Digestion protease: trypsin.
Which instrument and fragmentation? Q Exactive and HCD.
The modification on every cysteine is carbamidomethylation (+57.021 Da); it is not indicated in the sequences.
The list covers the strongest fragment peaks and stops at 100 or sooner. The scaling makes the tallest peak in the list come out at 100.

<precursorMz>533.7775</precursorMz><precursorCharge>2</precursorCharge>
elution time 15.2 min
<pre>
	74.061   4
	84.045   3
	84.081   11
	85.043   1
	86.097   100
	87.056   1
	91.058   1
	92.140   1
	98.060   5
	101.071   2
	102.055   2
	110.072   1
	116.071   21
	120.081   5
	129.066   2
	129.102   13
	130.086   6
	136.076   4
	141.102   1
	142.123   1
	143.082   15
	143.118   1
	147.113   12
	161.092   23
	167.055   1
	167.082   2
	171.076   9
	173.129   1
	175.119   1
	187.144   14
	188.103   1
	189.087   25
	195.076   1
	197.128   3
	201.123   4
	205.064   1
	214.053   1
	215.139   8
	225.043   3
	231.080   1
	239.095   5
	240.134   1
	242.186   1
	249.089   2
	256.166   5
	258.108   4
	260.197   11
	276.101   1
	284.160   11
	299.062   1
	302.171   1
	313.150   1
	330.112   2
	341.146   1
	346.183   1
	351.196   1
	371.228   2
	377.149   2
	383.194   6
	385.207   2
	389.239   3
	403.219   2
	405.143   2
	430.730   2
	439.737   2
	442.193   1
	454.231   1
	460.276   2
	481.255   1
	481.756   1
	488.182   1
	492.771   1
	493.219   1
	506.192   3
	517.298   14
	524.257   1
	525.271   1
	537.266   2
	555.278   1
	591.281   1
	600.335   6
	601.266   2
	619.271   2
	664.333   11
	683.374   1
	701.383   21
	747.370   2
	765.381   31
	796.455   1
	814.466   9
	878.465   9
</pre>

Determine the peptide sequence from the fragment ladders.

For the precursor at m/z 533.7775 in charge state 2+, the neutral mass is 1065.540 Da.

y series, C-terminal end first, starting from the mass of water plus a proton (19.018):
y1 147.113: +128.095 = K
y2 260.197: +113.084 = L/I
y3 389.239: +129.042 = E
y4 460.276: +71.037 = A
y5 517.298: +57.022 = G
y6 664.333: +147.035 = M(+15.99)
y7 765.381: +101.048 = T
y8 878.465: +113.084 = L/I
From the final y ion to the whole peptide (MH+): 188.08 = possibly S + T (order not shown)

b series | from N-terminus | start H+ (1.007):
b2 189.087: +188.080 = possibly G + M, or S + T (order not shown)
b3 302.171: +113.084 = L/I
b4 403.219: +101.048 = T

Combined: [188.080 Da]LTM[Oxidation]GAELK. These steps give only the mass of each gap. Leu and Ile weigh the same, so both are written L.

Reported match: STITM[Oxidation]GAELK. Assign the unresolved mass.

ST weighs 188.080, for the gap of 188.080.
Whole peptide: calculated 1065.538 Da, measured 1065.540.

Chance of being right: 0.99
Peak assignments:
y1+ 147.11
y2+ 260.20
y3+ 389.24
y4+ 460.28
y5+ 517.30
y6+ 664.33
y7+ 765.38
y7++ 383.19
y8+ 878.47
y8++ 439.74
b2+ 189.09
b3+ 302.17
b4+ 403.22
y1-H2O+ 129.10
y1-NH3+ 130.09
y2-H2O+ 242.19
y3-H2O+ 371.23
y6-CH4SO+ 600.34
y7-CH4SO+ 701.38
y7-H2O+ 747.37
y7-CH4SO++ 351.20
y8-CH4SO+ 814.47
y8-H2O++ 430.73
y9-H2O++ 481.26
b2-H2O+ 171.08
b3-H2O+ 284.16
b4-H2O+ 385.21
a2+ 161.09
internal-GA-CO 101.07
internal-GA 129.07
internal-TI-CO 187.14
internal-TI-H2O 197.13
internal-M[Oxidation]G 205.06
internal-TI 215.14
internal-TM[Oxidation]-H2O 231.08
internal-TM[Oxidation] 249.09
internal-GAE 258.11
internal-M[Oxidation]GA 276.10
internal-TM[Oxidation]GA 377.15
internal-M[Oxidation]GAE 405.14
imm T 74.06
imm E-H2O 84.05
imm K-NH3 84.08
imm L/I 86.10
imm E 102.06
y9-H2O++ isotope 481.76